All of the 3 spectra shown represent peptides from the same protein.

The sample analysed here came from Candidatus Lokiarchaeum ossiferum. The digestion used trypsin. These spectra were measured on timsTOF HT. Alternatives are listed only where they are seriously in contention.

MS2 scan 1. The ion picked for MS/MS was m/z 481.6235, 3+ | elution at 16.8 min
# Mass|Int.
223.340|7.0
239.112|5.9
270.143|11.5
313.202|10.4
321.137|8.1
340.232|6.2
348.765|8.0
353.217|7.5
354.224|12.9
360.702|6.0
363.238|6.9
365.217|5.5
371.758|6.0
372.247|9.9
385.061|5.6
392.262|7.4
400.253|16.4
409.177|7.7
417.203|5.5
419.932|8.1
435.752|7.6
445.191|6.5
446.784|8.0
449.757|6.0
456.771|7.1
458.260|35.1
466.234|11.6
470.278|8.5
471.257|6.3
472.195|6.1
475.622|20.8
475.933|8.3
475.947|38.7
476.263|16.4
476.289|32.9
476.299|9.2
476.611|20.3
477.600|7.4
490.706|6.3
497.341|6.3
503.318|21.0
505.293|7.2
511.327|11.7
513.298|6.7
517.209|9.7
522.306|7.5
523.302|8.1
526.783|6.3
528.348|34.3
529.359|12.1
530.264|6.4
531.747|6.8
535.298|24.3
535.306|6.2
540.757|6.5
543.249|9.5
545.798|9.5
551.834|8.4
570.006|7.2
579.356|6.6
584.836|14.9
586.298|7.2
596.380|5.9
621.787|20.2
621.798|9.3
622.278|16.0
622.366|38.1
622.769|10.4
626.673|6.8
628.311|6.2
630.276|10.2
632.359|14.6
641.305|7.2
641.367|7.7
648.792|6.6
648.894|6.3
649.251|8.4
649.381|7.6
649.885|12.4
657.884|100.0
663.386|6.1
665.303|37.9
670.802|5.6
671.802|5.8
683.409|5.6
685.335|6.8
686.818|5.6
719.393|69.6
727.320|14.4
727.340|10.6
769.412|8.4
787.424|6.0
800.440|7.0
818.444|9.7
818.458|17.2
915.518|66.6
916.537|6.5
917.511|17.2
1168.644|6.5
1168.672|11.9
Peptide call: KASLKPVSEEVKK, 99%
Peaks accounted for:
657.884 → y12²⁺
719.393 → y6
915.518 → y8
475.947 → parent-NH3³⁺
622.366 → y11²⁺
458.260 → y8²⁺
528.348 → b5
535.298 → b10²⁺
503.318 → y4
475.622 → parent-H2O³⁺
818.458 → y7
400.253 → b4
584.836 → b11²⁺
632.359 → y5
354.224 → b7-NH3²⁺
511.327 → b5-NH3
270.143 → b3-NH3
313.202 → b6²⁺
649.381 → y12-NH3²⁺
522.306 → y9²⁺
800.440 → y7-H2O
513.298 → y9-H2O²⁺
445.191 → int. VSEE
1168.644 → b11
526.783 → b10-NH3²⁺

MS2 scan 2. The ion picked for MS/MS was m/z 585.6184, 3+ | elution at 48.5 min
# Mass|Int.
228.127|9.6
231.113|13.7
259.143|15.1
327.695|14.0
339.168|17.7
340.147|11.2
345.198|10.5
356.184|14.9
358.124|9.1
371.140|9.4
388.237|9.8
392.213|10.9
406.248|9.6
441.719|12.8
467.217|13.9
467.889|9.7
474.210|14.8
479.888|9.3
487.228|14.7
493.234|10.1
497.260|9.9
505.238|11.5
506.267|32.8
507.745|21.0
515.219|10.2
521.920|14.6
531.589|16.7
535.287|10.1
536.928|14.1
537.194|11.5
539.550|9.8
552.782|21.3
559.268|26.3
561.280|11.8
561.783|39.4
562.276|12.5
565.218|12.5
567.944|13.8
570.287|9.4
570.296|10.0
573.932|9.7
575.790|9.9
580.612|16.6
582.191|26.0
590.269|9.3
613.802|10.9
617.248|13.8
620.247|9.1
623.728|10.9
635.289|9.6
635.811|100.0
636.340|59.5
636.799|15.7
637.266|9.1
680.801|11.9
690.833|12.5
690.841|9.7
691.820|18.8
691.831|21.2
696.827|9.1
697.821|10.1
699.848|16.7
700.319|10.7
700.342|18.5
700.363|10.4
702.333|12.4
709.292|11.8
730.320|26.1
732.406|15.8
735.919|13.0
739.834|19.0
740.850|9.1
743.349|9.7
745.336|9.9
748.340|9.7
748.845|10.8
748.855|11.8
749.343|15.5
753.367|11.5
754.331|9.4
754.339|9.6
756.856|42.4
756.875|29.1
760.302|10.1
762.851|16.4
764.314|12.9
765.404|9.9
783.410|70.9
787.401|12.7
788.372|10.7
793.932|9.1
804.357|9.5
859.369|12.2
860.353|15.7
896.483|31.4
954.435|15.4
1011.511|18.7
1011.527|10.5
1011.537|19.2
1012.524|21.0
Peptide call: ELNQMQDLFTEMKK, 99%
Peaks accounted for:
635.811 → y10²⁺
783.410 → y6
636.340 → y5
756.856 → y12²⁺
561.783 → y9-NH3²⁺
506.267 → y8²⁺
896.483 → y7
1011.511 → y8
339.168 → b3-H2O
699.848 → y11²⁺
749.343 → y12-NH3²⁺+2i
954.435 → b8-H2O
259.143 → y4-H2O²⁺
467.217 → b4-H2O
690.833 → y11-H2O²⁺
859.369 → b7
561.280 → y9-H2O²⁺
340.147 → b3-NH3
392.213 → y6²⁺
748.845 → y12-NH3²⁺+i
535.287 → y4
570.296 → y9²⁺
497.260 → y8-H2O²⁺
765.404 → y6-H2O
388.237 → y3-H2O
748.340 → y12-NH3²⁺
406.248 → y3

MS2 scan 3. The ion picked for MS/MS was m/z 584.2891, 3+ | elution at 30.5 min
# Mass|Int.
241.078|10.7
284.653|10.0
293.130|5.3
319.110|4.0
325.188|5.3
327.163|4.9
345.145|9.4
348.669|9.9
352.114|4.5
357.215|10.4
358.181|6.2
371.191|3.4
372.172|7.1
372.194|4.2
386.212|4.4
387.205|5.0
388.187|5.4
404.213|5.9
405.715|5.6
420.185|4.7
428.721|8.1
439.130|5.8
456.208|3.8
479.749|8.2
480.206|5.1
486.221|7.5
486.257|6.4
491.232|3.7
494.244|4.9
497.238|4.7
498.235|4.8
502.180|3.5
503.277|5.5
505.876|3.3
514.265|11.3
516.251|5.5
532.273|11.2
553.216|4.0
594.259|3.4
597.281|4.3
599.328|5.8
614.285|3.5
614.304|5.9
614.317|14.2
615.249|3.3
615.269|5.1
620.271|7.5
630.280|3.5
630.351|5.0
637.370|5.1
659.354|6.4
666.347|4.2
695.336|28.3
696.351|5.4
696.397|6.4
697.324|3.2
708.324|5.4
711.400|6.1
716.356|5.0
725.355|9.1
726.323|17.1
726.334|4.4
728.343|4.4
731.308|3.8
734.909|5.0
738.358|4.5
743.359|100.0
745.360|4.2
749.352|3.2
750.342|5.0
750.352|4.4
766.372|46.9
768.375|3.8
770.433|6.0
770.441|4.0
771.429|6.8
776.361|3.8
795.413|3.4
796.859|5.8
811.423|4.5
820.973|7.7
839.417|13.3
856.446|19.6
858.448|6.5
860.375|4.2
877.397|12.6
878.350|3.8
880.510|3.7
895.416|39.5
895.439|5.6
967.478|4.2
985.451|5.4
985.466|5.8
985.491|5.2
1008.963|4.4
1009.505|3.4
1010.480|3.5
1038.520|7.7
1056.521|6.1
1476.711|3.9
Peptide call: KIDEQELEAYQQEK, 99%
Peaks accounted for:
743.359 → b6
766.372 → y6
895.416 → y7
695.336 → y5
856.446 → b7
614.317 → b5
839.417 → b7-NH3
877.397 → y7-H2O
514.265 → y4-H2O
532.273 → y4
357.215 → b3
725.355 → b6-H2O
428.721 → b7²⁺
1038.520 → b9-H2O
486.221 → int. IDEQ
486.257 → b4
1056.521 → b9
404.213 → y3
985.491 → b8
738.358 → b12²⁺
726.334 → b6-NH3
597.281 → b5-NH3
967.478 → b8-H2O
502.180 → int. DEQE
371.191 → int. QEL
749.352 → y6-NH3

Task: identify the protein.
Uncharacterized protein (NEF87_004051, A0ABY6HWK5).

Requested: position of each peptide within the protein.
KIDEQELEAYQQEK (208-221), ELNQMQDLFTEMKK (294-307), KASLKPVSEEVKK (307-319).

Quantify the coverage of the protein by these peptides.
Covered: 40 of 488 residues = 8%.